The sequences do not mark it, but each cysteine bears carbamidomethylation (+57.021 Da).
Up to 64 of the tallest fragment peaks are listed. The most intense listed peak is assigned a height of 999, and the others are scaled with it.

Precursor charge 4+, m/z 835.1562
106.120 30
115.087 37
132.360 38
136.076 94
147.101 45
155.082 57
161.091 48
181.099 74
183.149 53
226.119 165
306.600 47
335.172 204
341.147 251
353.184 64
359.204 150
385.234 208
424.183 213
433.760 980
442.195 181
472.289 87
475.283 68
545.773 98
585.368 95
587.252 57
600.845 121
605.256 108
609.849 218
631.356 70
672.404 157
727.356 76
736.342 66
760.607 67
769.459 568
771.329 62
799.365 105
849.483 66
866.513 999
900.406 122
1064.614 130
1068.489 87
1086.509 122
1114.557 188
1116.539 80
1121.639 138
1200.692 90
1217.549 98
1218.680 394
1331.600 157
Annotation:
mz,ion
136.076,immonium Y
155.082,internal PG
161.091,a2
226.119,internal PQ
341.147,internal PQD
353.184,internal PGPT
359.204,y3
385.234,y7++
433.760,y8++
442.195,internal PQDT
472.289,y4
475.283,y9-H2O++
585.368,y5
600.845,y12-H2O++
605.256,internal PQDTY
609.849,y12++
672.404,y6
769.459,y7
799.365,b8
849.483,y8-NH3
866.513,y8
900.406,b9
1064.614,y10
1068.489,b11-H2O
1086.509,b11
1121.639,y11
1200.692,y12-H2O
1217.549,b12
1218.680,y12
1331.600,b13
Candidate sequences:
#1 TSSDSALHTSVMNPSPQDTYPGPTPPSILPSR	0.90
Formula: C143H225N39O51S; Monoisotopic mass: 3336.5932 Da; Mass error: +0.7 ppm; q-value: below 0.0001; Protein's organism: Homo sapiens; Order taken from the database: T1-H8, S10-V11, P14-Y20, P23-T24, P30-R32

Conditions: Taxonomy: Homo sapiens. Digestion protease: trypsin. Tandem mass spectra were obtained on Orbitrap Eclipse by means of HCD fragmentation.